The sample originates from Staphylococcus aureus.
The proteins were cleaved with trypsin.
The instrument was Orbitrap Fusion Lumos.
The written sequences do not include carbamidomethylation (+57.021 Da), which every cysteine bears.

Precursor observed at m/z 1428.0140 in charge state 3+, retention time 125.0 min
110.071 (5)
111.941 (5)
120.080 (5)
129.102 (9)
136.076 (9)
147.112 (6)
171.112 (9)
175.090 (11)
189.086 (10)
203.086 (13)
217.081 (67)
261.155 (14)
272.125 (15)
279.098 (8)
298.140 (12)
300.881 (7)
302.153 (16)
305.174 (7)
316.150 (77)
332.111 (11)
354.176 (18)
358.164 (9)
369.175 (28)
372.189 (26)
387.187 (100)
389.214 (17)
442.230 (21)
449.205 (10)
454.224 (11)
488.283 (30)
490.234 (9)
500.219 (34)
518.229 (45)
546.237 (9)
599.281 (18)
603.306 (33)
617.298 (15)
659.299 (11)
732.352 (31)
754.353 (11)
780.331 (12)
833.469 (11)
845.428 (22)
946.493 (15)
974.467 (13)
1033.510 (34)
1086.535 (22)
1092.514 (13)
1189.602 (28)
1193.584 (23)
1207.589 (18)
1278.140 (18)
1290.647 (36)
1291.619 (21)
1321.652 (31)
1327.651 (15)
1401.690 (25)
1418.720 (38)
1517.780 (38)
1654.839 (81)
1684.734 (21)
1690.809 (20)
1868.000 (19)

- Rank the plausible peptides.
  SEVAMVGDLYDTDIMSGINVGMDTIHVQTGVSTLEDVQNK [confident, 99%]

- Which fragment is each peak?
  y1 at 147.112, y2 at 261.155, y3 at 389.214, y4 at 488.283, y5 at 603.306, y5²⁺ at 302.153, y6 at 732.352, y7 at 845.428, y8 at 946.493, y9 at 1033.510, y11 at 1189.602, y12 at 1290.647, y13 at 1418.720, y14 at 1517.780, y15 at 1654.839, y20²⁺ at 1086.535, y24²⁺ at 1278.140, y25²⁺ at 1321.652, y31²⁺ at 1690.809, b2 at 217.081, b3 at 316.150, b4 at 387.187, b5 at 518.229, b6 at 617.298, y1-H2O at 129.102, y3-NH3 at 372.189, y6-NH3²⁺ at 358.164, y13-NH3 at 1401.690, b3-H2O at 298.140, b4-H2O at 369.175, b5-H2O at 500.219, b6-H2O at 599.281, a2 at 189.086, a5 at 490.234, int(VA) at 171.112, int(AM-CO) at 175.090, int(AM) at 203.086, int(VGD) at 272.125, int(YD) at 279.098, int(DTD) at 332.111, int(GDLY) at 449.205, immonium H at 110.071, immonium Y at 136.076

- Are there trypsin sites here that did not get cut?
  None present.

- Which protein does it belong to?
  Acid sugar phosphatase (nagD, Q99VE8), residues 200 to 239.